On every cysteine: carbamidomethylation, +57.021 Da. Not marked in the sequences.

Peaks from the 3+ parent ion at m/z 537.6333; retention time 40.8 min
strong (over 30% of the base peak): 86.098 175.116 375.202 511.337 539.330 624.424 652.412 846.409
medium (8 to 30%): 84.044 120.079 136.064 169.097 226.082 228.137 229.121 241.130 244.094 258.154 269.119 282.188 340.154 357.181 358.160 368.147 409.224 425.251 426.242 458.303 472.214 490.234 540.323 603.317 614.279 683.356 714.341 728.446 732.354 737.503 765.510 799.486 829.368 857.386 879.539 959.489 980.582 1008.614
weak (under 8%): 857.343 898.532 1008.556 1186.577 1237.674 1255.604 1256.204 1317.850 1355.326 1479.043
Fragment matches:
84.044 → immonium E-H2O
86.098 → immonium L/I
169.097 → b3-H2O++
175.116 → y1+
226.082 → int(NE-H2O)
228.137 → int(IN)
229.121 → int(LD)
241.130 → b2-NH3+
244.094 → int(NE)
258.154 → b2+
357.181 → y3-H2O+
358.160 → y3-NH3+
375.202 → y3+
409.224 → b4-NH3+
426.242 → b4+
472.214 → y4-H2O+
490.234 → y4+
511.337 → a5+
539.330 → b5+
603.317 → y5+
624.424 → a6+
652.412 → b6+
714.341 → y6-H2O+
732.354 → y6+
737.503 → a7+
765.510 → b7+
829.368 → y7-NH3+
846.409 → y7+
879.539 → b8+
959.489 → y8+
980.582 → a9+
1008.556 → b9+
Sequence: TRPAIIINELDAER, 99%
Explained intensity: 79%
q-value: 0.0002
Order taken from the database: T1-R2, P3-A4, A12-E13

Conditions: Phosphoproteomic-style LC-MS/MS runs of what is probably Klebsiella pneumoniae, with peptides enriched by hydroxy acid-modified metal oxide chromatography (HAMMOC). Runs include enriched samples, a precipitate fraction and a magA-labelled sample set, each in duplicate. The enzyme used for digestion was trypsin.